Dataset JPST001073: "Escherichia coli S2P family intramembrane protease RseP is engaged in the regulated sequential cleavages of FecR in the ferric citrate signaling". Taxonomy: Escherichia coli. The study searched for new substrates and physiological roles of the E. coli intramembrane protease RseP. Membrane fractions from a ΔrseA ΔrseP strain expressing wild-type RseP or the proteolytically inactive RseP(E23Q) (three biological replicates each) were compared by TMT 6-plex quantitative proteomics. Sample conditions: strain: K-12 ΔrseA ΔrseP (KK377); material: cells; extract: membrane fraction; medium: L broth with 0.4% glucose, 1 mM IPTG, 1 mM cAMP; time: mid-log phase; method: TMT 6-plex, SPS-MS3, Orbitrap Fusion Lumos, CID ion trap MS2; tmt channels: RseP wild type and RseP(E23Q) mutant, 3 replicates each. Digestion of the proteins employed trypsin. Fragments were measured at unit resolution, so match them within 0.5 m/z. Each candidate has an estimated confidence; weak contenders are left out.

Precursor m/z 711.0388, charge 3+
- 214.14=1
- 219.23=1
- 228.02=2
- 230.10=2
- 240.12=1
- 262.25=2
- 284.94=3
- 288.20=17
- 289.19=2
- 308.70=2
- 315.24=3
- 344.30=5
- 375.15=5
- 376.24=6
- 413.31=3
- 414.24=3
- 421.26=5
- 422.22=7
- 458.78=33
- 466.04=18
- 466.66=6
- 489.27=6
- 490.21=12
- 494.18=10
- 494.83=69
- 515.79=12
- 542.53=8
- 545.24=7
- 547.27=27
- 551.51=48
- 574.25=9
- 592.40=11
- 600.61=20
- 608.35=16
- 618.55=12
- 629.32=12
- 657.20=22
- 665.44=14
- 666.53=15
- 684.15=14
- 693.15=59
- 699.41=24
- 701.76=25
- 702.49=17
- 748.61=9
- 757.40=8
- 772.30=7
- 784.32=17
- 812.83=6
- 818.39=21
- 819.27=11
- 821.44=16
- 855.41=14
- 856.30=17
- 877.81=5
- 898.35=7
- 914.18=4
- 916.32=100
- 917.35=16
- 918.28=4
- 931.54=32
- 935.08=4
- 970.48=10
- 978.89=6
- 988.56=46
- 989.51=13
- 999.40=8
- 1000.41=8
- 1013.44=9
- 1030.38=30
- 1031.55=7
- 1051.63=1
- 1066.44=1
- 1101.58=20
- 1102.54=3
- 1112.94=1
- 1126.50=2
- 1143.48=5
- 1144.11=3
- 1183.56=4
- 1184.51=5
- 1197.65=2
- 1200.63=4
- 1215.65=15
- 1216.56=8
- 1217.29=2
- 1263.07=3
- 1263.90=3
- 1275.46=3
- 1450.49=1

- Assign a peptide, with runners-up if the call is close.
  [+229.1629]-AIMASDLGLNPNSAGSDIR
Probability correct: 0.99
Alternative assignments: none

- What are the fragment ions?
  288.20	y(2)
490.21	y(4)
547.27	y(5)
458.78	y(9)²⁺
1030.38	y(10)
515.79	y(10)²⁺
1143.48	y(11)
1200.63	y(12)
600.61	y(12)²⁺
414.24	b(2)
545.24	b(3)
818.39	b(6)
931.54	b(7)
988.56	b(8)
494.83	b(8)²⁺
1101.58	b(9)
551.51	b(9)²⁺
1215.65	b(10)
608.35	b(10)²⁺
757.40	b(13)²⁺
821.44	b(15)²⁺
1013.44	y(10)-NH3
1126.50	y(11)-NH3
1183.56	y(12)-NH3
748.61	b(13)-H2O²⁺
657.20	b(11)²⁺ or y(13)²⁺
916.32	y(18)²⁺ or y(9)
819.27	b(6)+i
989.51	b(8)+i
1031.55	y(10)+i
1102.54	b(9)+i
1216.56	b(10)+i

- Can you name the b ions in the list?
  b2, b3, b6, b7, b8, b9, b10, b13 and b15.

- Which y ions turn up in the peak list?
  y2, y4, y5, y9, y10, y11 and y12.